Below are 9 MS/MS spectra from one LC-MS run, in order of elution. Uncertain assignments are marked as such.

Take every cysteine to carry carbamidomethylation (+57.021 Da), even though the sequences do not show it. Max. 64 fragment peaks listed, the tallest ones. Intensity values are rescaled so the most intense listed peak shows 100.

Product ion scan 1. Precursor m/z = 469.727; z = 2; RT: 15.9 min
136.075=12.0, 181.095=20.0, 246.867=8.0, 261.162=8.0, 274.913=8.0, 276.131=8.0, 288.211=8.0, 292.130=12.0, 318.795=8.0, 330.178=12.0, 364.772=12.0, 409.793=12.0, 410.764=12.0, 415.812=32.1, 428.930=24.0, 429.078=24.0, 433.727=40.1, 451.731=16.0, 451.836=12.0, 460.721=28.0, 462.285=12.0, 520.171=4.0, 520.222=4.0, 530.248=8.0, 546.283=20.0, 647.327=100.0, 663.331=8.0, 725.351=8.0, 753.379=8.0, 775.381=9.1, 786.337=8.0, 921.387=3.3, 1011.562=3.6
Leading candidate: YQTHFSR
Confidence: low, 50%
Also possible: other (low, 50%)
Annotated peaks: {"y4": 546.283, "y5": 647.327, "y6": 775.381, "b2": 292.130, "precursor-H2O^2": 460.721, "imm Y": 136.075}

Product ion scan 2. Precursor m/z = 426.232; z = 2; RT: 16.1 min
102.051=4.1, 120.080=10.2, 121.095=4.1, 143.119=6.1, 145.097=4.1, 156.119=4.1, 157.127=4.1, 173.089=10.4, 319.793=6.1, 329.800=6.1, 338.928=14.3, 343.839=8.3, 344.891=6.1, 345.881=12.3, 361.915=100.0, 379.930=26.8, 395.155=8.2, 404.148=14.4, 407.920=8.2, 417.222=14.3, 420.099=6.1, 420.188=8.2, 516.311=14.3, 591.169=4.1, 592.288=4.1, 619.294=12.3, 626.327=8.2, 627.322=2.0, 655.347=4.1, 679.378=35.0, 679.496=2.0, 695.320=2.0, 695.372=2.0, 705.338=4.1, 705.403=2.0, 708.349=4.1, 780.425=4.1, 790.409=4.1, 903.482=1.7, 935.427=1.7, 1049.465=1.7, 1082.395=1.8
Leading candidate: ATYQQIK
Confidence: very low, 30%
Also possible: other (moderate, 70%)
Annotated peaks: {"y4": 516.311, "y5": 679.378, "y6": 780.425, "b2": 173.089, "a2": 145.097, "precursor-H2O^2": 417.222, "YQQ internal": 420.188}

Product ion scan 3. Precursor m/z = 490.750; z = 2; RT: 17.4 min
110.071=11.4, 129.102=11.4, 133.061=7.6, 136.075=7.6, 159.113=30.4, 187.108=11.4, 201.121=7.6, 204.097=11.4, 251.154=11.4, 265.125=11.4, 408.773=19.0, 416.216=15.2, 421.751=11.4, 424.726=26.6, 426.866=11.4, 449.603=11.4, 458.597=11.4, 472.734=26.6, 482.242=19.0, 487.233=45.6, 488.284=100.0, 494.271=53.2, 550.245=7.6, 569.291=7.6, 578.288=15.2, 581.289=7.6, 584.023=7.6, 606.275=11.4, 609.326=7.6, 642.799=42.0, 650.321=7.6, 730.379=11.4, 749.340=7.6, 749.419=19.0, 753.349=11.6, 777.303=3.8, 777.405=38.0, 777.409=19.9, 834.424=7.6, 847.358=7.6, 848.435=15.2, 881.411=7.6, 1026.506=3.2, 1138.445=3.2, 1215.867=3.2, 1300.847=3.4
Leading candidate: none found

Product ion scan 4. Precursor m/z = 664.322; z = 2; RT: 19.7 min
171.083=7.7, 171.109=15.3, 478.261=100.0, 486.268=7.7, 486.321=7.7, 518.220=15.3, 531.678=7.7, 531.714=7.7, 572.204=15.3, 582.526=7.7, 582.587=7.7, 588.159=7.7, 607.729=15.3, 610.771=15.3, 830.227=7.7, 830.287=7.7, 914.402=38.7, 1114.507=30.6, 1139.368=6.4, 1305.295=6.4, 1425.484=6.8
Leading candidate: unknown

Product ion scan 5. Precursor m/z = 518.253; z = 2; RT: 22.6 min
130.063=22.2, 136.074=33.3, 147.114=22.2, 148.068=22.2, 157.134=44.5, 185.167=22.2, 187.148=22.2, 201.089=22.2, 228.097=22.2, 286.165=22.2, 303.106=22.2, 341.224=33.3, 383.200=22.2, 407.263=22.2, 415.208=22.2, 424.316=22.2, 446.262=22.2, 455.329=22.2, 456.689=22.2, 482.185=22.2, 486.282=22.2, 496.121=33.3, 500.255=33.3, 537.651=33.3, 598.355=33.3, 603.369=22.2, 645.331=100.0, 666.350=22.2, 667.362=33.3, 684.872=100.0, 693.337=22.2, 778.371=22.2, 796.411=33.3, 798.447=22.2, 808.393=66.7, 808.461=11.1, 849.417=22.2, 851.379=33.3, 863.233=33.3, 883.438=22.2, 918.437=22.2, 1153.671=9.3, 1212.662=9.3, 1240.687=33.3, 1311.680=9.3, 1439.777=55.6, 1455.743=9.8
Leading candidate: no peptide assigned

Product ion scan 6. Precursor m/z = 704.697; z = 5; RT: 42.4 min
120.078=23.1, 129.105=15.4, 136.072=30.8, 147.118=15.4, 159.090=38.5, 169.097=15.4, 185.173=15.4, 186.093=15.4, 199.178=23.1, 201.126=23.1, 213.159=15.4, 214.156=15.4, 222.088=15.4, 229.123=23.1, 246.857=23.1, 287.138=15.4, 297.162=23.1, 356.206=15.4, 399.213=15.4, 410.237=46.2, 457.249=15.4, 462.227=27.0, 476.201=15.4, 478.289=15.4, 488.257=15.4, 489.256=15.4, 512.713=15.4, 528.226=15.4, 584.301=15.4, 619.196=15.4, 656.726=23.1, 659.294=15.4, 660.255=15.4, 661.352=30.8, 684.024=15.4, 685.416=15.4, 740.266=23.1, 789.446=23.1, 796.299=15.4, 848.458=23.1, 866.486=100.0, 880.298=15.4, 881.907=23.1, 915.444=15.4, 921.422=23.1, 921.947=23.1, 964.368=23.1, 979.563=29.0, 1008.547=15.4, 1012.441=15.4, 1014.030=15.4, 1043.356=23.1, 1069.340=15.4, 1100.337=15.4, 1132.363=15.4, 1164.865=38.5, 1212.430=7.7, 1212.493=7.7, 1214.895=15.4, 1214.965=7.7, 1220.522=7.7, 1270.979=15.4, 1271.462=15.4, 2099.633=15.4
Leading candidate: unassigned

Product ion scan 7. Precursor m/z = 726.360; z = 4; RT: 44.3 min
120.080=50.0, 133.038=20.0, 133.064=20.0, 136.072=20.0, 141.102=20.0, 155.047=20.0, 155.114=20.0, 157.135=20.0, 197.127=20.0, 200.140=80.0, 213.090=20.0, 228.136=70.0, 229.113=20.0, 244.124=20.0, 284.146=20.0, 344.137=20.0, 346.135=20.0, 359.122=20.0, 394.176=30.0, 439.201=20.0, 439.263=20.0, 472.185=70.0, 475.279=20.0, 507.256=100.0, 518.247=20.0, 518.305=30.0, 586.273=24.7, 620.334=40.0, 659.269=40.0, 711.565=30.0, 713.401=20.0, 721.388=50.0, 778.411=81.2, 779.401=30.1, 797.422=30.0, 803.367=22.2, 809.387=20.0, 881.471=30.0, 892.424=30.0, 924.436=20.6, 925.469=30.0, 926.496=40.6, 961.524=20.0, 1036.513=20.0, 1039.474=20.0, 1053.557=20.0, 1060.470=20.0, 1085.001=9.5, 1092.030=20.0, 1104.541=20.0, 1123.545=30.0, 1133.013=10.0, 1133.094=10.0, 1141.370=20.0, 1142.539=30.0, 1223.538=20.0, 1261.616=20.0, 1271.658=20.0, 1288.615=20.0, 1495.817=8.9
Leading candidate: NLDDSIDDDKLKELFSEFGTIISCK
Confidence: high, 90%
Also possible: none
Annotated peaks: {"y3": 394.176, "y4": 507.256, "y5": 620.334, "y6": 721.388, "y7": 778.411, "y8": 925.469, "y11": 1288.615, "y23^3": 892.424, "b2": 228.136, "y9-H2O": 1036.513, "y10-H2O": 1123.545, "b20-H2O^2": 1133.013, "a2": 200.140, "imm F": 120.080}

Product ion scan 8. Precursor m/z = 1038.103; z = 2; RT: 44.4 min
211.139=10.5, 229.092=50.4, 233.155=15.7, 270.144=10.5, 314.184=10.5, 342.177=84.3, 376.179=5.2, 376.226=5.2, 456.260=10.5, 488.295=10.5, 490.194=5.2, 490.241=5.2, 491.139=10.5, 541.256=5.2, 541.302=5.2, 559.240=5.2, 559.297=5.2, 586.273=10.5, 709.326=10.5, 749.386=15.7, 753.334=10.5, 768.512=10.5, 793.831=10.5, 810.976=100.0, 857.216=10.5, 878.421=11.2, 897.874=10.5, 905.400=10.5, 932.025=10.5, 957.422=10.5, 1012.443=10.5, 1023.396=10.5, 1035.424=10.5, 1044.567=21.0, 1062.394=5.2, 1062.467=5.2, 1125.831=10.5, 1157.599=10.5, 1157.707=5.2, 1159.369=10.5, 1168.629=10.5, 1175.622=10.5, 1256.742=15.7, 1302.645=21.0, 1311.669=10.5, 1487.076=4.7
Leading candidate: NNLLPPGLVSNLQQVLLSR
Confidence: very low, 30%
Also possible: other (moderate, 70%)
Annotated peaks: {"y11": 1256.742, "y15^2": 810.976, "b2": 229.092, "b3": 342.177, "a3": 314.184}

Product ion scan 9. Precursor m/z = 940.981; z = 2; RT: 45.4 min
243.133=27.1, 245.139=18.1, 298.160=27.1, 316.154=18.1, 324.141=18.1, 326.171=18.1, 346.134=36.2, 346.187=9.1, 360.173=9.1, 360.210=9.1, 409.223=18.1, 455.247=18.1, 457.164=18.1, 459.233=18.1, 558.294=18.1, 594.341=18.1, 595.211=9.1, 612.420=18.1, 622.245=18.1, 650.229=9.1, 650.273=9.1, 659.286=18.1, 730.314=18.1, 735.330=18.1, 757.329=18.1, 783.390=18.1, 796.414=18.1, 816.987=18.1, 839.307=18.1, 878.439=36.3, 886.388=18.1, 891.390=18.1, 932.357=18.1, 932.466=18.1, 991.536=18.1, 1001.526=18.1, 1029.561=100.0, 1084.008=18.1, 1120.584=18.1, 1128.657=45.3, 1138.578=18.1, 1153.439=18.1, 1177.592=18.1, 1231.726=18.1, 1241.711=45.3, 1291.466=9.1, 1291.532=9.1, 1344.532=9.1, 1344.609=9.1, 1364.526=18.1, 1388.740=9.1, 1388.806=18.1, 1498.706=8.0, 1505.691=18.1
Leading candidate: no reliable match

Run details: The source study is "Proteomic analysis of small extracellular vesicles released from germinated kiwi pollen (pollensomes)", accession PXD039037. The analysed material came from Actinidia chinensis. Sample details: material: extracellular vesicles from pollen; treatment: germinated pollen; medium: germination medium (10% sucrose, boric acid, calcium nitrate). For digestion, trypsin was used. Source instrument: TripleTOF 6600.